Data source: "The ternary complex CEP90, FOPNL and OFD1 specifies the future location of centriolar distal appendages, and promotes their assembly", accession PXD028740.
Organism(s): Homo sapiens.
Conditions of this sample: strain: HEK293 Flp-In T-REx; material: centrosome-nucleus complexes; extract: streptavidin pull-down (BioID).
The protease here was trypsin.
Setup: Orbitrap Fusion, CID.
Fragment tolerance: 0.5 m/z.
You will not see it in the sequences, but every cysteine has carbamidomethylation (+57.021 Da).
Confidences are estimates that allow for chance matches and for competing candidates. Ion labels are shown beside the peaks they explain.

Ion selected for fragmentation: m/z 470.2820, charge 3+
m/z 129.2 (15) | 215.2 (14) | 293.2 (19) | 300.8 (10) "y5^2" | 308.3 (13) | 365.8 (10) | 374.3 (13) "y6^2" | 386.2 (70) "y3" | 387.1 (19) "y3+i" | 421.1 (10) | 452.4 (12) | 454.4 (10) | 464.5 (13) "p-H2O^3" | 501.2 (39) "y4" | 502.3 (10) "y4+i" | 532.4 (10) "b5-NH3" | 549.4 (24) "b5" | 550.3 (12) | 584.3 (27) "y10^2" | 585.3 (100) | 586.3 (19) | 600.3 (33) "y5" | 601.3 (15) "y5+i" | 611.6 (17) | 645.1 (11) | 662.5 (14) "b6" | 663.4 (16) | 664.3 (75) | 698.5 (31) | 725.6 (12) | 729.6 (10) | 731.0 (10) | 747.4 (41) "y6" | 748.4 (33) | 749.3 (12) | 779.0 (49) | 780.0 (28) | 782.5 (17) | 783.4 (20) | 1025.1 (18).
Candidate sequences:
* IKPPLIFVDPNR (99%)
Share of listed intensity explained: 36%
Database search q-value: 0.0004
Taxon: Homo sapiens
Termini: one end was not made by the enzyme